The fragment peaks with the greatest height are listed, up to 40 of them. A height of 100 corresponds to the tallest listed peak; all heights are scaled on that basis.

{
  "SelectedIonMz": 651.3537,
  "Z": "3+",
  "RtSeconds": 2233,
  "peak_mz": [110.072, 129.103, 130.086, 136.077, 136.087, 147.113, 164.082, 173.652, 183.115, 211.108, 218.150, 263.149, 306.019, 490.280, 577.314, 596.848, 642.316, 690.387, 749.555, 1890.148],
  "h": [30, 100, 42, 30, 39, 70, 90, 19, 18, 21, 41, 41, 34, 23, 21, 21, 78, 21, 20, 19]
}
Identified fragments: 147.113 [y1]; 218.150 [y2]; 164.082 [b1]; 263.149 [b2]; 490.280 [b4]; 577.314 [b5]; 690.387 [b6]; 129.103 [y1-18]; 130.086 [y1-17]; 136.087 [a1]; 110.072 [imm. H]
Plausible peptides:
#1 (+26.02)-HVVQSISTQQEKETIAK | 0.40
#2 another sequence or form | 0.60

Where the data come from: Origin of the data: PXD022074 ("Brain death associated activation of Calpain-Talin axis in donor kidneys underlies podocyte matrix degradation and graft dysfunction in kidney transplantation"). Sample: Homo sapiens. Recorded for this sample: run type: fraction series; material: kidney cortex biopsy, pooled; fraction: gel slice 20. Enzyme used for proteolysis: trypsin. Analysis was carried out on Q Exactive HF.